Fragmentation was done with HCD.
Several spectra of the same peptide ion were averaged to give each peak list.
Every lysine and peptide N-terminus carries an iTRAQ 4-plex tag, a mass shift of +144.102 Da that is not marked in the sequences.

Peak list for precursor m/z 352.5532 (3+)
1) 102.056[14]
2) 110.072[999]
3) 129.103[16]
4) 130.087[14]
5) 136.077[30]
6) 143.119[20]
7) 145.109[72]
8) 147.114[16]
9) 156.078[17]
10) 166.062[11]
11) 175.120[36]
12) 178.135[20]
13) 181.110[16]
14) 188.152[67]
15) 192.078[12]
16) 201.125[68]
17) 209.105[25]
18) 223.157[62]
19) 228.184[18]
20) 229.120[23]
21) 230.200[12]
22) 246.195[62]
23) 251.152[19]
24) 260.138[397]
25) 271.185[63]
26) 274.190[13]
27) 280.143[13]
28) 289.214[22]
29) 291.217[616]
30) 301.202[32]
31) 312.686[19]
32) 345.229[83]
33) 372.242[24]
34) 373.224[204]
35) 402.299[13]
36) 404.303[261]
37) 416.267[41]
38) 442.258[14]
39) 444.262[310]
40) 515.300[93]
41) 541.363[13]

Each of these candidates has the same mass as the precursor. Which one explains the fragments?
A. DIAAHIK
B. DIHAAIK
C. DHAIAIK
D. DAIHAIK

The answer is DIAAHIK, option A. b and y ions matched: 8 for A, 4 for B, 3 for C and 4 for D.

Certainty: very high
Assignments:
291.22	y1
404.30	y2
541.36	y3
271.19	y3 2+
260.14	b1
373.22	b2
444.26	b3
515.30	b4
274.19	y1-NH3
345.23	a2
416.27	a3
181.11	internal AH-CO
209.11	internal AH
223.16	internal HI-CO
251.15	internal HI
280.14	internal AAH
110.07	immonium H
145.11	whole tag